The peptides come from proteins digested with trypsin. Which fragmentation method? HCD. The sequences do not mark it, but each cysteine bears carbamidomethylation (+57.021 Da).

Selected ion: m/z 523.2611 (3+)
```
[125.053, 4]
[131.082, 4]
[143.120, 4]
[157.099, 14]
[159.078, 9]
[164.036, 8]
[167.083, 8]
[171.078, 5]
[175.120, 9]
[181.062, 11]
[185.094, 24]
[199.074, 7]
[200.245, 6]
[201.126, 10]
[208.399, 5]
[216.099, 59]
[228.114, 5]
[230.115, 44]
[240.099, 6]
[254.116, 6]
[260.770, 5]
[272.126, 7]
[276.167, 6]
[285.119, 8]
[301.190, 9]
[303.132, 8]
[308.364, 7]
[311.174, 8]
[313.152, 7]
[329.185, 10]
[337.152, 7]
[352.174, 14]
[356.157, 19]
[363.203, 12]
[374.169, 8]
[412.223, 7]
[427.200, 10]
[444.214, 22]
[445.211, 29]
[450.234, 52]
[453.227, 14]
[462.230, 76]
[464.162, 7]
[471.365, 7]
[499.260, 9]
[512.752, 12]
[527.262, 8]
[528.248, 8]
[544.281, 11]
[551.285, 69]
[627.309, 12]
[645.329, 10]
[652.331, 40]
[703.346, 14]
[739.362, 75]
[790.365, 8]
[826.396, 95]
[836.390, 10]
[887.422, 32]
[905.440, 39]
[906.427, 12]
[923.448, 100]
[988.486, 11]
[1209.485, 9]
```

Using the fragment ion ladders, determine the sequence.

In neutral form, the 3+ precursor at m/z 523.2611 has a mass of 1566.761 Da.

y ions, from the C-terminus, starting at water plus a proton (19.018):
y1 175.120: +156.102 = R
y2 276.167: +101.047 = T
y3 363.203: +87.036 = S
y4 450.234: +87.031 = S
y5 551.285: +101.051 = T
y6 652.331: +101.046 = T
y7 739.362: +87.031 = S
y8 826.396: +87.034 = S
y9 923.448: +97.052 = P
From the final y ion to the full peptide (MH+): 644.32 = a stretch of undetermined residues

Starting from a proton (1.007), the b series reads from the N-terminus:
b2 216.099: +215.092 = possibly N + T, or Q + S (order not shown)
b3 303.132: +87.033 = S
b4 374.169: +71.037 = A
b5 445.211: +71.042 = A
b6 544.281: +99.070 = V
b7 645.329: +101.048 = T

Result: <215.092>SAAVTPSSTTSSTR, incomplete where a mass is shown.

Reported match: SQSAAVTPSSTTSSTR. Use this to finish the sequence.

Gap 215.092 -> SQ (215.091)
The whole peptide comes to 1566.749 Da, against 1566.761 measured.

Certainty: 99%
Fragment ions:
131.082,int(SA-CO)
157.099,int(PS-CO)
159.078,int(SA)
167.083,int(PS-H2O)
175.120,y1
185.094,int(PS)
199.074,b2-NH3
201.126,int(VT)
216.099,b2
230.115,int(SAA)
254.116,int(PSS-H2O)
272.126,int(PSS)
276.167,y2
285.119,b3-H2O
303.132,b3
329.185,int(SAAV)
356.157,b4-H2O
363.203,y3
374.169,b4
427.200,b5-H2O
445.211,b5
450.234,y4
453.227,y9-H2O++
462.230,y9++
512.752,y10++
544.281,b6
551.285,y5
627.309,b7-H2O
645.329,b7
652.331,y6
739.362,y7
826.396,y8
905.440,y9-H2O
906.427,y9-NH3
923.448,y9